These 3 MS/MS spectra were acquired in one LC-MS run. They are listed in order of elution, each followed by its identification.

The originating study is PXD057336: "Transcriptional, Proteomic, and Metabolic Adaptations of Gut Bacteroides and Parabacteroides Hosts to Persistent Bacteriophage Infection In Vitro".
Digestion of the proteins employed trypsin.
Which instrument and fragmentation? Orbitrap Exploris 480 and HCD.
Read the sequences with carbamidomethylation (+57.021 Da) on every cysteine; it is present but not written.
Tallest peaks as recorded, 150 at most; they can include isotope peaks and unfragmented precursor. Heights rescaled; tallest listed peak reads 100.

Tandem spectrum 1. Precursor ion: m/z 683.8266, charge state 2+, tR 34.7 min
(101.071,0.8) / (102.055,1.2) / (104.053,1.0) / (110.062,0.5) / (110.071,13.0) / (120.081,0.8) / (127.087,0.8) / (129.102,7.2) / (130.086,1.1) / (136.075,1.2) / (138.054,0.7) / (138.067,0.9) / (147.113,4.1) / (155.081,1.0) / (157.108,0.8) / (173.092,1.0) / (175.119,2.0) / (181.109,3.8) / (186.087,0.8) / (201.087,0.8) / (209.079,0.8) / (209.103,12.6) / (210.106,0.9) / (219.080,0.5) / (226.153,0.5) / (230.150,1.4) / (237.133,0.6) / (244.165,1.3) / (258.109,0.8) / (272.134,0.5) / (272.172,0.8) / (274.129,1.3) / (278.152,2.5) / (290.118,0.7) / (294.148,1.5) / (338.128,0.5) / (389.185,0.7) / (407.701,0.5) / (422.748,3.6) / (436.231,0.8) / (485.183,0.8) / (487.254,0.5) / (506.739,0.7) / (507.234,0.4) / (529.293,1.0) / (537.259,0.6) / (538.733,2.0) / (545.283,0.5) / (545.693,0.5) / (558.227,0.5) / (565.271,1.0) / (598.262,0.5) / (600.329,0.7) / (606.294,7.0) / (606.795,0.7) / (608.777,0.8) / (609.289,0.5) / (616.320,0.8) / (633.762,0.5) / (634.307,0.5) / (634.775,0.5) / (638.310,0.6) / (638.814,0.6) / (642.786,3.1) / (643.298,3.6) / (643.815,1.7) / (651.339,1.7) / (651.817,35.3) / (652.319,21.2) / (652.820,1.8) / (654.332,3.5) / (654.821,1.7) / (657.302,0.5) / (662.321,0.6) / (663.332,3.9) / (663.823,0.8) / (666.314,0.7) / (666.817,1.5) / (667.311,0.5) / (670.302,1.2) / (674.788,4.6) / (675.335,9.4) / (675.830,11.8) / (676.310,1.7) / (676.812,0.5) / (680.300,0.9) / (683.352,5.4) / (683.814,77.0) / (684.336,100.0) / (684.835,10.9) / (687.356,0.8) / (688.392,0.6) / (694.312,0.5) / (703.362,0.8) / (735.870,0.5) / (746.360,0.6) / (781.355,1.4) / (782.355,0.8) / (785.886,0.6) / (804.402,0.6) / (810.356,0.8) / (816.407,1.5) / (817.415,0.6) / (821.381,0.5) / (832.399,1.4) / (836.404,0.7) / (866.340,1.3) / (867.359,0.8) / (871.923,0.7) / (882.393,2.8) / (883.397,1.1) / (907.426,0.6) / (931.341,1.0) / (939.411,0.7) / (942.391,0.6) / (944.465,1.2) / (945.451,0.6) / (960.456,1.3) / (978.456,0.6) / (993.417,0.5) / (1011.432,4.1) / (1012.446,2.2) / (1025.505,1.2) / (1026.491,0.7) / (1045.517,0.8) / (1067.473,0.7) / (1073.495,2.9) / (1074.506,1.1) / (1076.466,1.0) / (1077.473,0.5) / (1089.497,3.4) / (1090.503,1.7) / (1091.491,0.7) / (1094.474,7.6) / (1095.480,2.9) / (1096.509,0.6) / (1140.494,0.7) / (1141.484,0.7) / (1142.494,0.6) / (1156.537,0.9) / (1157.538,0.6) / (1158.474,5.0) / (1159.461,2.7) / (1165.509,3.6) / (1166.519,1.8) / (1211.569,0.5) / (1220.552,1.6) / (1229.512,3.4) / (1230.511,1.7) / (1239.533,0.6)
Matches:
* RAMAVASEQEM(ox)K (good, 90%)
Molecular formula: C54H95N17O20S2
Error: +0.4 ppm
Measured neutral mass: 1365.639 Da
Peak annotations: 147.113 y1, 294.148 y2, 680.300 y5, 529.293 b5, 600.329 b6, 687.356 b7, 816.407 b8, 944.465 b9, 1073.495 b10, 537.259 b10²⁺, 1220.552 b11, 129.102 y1-H2O, 130.086 y1-NH3, 230.150 y2-CH4SO, 487.254 y4-CH4SO, 1156.537 b11-CH4SO, 1045.517 a10, 101.071 imm Q, 102.055 imm E, 104.053 imm M, 817.415 b8 isotope, 1074.506 b10 isotope, 1157.538 b11-CH4SO isotope
Likely co-fragmented peptide: HAM(ox)ETSEEFNR [z=2] - 175.119 y1, 209.103 b2, 436.231 y3, 485.183 b4, 565.271 y4, 882.393 y7, 1158.474 y9, 1229.512 y10

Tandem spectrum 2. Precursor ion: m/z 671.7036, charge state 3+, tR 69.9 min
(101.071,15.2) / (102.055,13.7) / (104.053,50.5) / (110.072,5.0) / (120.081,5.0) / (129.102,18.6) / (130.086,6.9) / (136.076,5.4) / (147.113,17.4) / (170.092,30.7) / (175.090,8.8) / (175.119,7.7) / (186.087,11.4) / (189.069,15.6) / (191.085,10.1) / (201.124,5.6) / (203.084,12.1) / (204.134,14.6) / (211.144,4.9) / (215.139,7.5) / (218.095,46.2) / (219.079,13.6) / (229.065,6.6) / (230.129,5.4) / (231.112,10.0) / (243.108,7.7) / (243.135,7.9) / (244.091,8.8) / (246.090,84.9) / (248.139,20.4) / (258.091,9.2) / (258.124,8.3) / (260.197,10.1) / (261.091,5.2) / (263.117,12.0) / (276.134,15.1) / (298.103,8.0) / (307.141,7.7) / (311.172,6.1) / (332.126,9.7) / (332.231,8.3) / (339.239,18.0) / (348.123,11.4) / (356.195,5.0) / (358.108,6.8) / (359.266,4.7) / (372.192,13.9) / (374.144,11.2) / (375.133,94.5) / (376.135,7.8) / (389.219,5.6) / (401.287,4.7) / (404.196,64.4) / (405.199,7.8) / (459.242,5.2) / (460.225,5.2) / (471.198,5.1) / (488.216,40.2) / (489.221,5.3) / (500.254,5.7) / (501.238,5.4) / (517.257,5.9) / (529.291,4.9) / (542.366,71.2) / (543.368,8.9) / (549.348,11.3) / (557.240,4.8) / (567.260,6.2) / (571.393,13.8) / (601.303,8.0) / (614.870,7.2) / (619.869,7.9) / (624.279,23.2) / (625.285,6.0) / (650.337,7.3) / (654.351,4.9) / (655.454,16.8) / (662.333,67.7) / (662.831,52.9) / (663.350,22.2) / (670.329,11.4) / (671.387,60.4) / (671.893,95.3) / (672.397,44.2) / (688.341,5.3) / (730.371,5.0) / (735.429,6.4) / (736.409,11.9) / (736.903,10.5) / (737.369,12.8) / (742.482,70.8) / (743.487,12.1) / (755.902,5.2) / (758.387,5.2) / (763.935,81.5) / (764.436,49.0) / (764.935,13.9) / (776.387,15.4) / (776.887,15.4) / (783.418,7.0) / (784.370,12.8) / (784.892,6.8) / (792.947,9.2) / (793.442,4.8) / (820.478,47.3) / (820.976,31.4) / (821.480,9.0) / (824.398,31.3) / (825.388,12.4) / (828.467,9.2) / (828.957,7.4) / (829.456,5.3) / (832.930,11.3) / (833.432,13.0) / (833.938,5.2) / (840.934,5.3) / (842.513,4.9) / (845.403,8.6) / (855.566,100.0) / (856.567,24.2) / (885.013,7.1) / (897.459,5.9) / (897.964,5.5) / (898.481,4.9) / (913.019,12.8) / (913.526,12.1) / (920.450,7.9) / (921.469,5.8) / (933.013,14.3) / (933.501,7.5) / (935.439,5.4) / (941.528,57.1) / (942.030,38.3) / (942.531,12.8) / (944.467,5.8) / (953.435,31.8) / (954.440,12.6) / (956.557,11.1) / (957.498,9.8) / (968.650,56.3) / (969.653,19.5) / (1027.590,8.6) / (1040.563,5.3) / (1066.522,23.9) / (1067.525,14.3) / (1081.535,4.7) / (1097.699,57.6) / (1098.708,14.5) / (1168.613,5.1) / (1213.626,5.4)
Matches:
* MGGQLGGDRVTVQNLQVLK (firm, 99%)
Molecular formula: C85H149N27O27S
Error: +2.6 ppm
Measured neutral mass: 2012.089 Da
Peak annotations: 147.113 y1, 260.197 y2, 359.266 y3, 842.513 y7, 735.429 y13²⁺, 763.935 y14²⁺, 820.478 y15²⁺, 913.019 y17²⁺, 941.528 y18²⁺, 189.069 b2, 246.090 b3, 129.102 y1-H2O, 130.086 y1-NH3, 933.013 y18-NH3²⁺, 218.095 a3, 243.108 int(GGQ), 356.195 int(QNL), 101.071 imm Q, 104.053 imm M, 764.436 y14²⁺ isotope, 764.935 y14²⁺ 2nd isotope, 820.976 y15²⁺ isotope, 821.480 y15²⁺ 2nd isotope, 913.526 y17²⁺ isotope, 942.030 y18²⁺ isotope, 942.531 y18²⁺ 2nd isotope
Likely co-fragmented peptide: NMEIISIPLKGK [z=2] - 204.134 y2, 332.231 y3, 375.133 b3, 488.216 b4, 542.366 y5, 601.303 b5, 655.454 y6, 742.482 y7, 855.566 y8, 968.650 y9, 1097.699 y10

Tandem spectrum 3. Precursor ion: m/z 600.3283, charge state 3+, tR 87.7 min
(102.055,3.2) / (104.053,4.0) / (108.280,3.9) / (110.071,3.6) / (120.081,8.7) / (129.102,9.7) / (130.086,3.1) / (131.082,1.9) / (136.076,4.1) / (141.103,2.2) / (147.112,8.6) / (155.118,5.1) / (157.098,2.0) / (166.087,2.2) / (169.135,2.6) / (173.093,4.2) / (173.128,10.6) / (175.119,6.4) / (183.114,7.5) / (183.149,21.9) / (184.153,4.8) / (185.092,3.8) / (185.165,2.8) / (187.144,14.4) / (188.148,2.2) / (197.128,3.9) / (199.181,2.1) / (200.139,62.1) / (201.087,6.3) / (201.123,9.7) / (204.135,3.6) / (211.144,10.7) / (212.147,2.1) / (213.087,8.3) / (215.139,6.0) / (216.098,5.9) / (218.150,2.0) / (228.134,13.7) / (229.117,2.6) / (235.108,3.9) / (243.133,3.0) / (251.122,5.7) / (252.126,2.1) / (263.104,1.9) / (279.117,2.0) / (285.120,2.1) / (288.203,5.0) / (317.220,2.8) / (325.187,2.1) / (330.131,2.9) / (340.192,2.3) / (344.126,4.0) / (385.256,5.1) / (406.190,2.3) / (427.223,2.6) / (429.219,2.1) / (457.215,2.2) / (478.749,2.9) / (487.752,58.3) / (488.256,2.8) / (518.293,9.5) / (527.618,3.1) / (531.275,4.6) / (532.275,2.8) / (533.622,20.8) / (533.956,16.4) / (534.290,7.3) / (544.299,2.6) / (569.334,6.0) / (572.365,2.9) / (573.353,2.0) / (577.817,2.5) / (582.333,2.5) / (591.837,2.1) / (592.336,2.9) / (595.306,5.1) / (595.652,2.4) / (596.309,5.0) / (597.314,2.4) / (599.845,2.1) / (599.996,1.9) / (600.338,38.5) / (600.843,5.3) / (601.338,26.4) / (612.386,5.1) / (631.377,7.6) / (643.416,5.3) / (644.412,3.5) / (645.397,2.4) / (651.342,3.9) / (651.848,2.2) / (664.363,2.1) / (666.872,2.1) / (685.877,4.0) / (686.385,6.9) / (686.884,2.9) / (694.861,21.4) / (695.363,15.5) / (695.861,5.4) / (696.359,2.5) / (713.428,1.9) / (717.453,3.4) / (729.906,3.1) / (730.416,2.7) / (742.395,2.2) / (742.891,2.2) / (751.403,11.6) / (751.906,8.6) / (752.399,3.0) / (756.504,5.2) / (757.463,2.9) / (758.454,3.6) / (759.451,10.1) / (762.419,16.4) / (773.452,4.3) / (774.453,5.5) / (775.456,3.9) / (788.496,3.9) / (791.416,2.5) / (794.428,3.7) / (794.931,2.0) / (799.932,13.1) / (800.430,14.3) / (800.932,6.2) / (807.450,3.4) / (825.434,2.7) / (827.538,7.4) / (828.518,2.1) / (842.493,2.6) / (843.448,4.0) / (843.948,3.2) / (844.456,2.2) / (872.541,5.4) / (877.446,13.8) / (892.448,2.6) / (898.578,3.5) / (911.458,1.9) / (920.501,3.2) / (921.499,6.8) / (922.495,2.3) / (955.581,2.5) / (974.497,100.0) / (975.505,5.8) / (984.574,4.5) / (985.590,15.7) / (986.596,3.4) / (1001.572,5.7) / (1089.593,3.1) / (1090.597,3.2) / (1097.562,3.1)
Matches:
* ISPLSFNDHALSSIGIK (firm, 99%)
Molecular formula: C81H131N21O25
Error: +0.3 ppm
Measured neutral mass: 1797.963 Da
Peak annotations: 147.112 y1, 317.220 y3, 717.453 y7, 788.496 y8, 577.817 y11²⁺, 651.342 y12²⁺, 694.861 y13²⁺, 751.403 y14²⁺, 799.932 y15²⁺, 533.622 y15³⁺, 843.448 y16²⁺, 201.123 b2, 129.102 y1-H2O, 130.086 y1-NH3, 742.395 y14-H2O²⁺, 742.891 y14-NH3²⁺, 791.416 y15-NH3²⁺, 183.114 b2-H2O, 173.128 a2, 110.071 imm H, 120.081 imm F, 533.956 y15³⁺ isotope, 534.290 y15³⁺ 2nd isotope, 651.848 y12²⁺ isotope, 695.363 y13²⁺ isotope, 695.861 y13²⁺ 2nd isotope, 696.359 y13²⁺ 3rd isotope, 751.906 y14²⁺ isotope, 800.430 y15²⁺ isotope, 800.932 y15²⁺ 2nd isotope, 843.948 y16²⁺ isotope, 844.456 y16²⁺ 2nd isotope
Likely co-fragmented peptide: NLPDMLTELR [z=2] - 175.119 y1, 228.134 b2, 288.203 y2, 325.187 b3, 518.293 y4, 631.377 y5, 762.419 y6, 877.446 y7, 974.497 y8